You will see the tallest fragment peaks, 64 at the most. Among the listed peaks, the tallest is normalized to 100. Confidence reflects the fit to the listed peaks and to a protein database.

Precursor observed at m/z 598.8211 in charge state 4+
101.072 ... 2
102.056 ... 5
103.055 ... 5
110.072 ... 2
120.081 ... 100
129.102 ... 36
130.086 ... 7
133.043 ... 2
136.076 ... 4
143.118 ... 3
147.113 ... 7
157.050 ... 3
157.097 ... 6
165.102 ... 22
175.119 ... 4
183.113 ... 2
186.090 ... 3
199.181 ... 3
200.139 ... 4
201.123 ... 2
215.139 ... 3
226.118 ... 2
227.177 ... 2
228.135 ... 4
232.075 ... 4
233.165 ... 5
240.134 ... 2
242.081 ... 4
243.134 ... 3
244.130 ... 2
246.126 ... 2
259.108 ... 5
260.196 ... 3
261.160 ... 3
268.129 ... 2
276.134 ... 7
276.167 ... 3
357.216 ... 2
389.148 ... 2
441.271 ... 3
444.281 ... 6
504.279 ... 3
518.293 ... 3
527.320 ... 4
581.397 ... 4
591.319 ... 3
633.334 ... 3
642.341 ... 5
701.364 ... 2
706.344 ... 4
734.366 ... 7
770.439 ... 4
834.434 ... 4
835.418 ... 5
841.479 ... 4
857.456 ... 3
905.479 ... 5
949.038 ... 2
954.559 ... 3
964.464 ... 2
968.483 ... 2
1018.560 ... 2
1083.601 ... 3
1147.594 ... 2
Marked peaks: Imm-Q (101.072), Imm-E (102.056), Imm-F (120.081), y1-H2O (129.102), y1-NH3 (130.086), Imm-C(cam) (133.043), y1 (147.113), internal-GV (157.097), internal-SL-H2O (183.113), internal-LI-CO (199.181), internal-AK (200.139), internal-SL (201.123), internal-IE-CO (215.139), internal-LI (227.177), internal-GVA (228.135), internal-AC[+57.0215] (232.075), internal-IE (243.134), internal-DK (244.130), b2-NH3 (259.108), y2 (260.196), b2 (276.134), internal-LDK (357.216), internal-C[+57.0215]LD (389.148), y4 (444.281), y5-CH4SO (527.320), y5 (591.319), y6-CH4SO (642.341), y6 (706.344), y7-CH4SO (770.439), y7 (834.434), y8-CH4SO (841.479), y8 (905.479), y9-CH4SO (954.559), y9 (1018.560), y10-CH4SO (1083.601), y10 (1147.594)
Match: FQGVAC[+57.0215]LDKLIELAKDM[+15.9949]PSLK
Confidence: 99%
PTMs: carbamidomethylation on C6 and oxidation on M17; Elemental formula: C106H178N26O32S2; Calculated monoisotopic mass: 2391.2542 Da; Precursor mass error: +0.5 ppm; Matched intensity: 71%; Source protein: Myeloid cell nuclear differentiation antigen (MNDA, P41218); Position in protein: 56-76; Observed mass: 2391.255 Da

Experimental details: Material from Homo sapiens was analysed. Enzyme used for proteolysis: trypsin. Tandem mass spectra were obtained by HCD.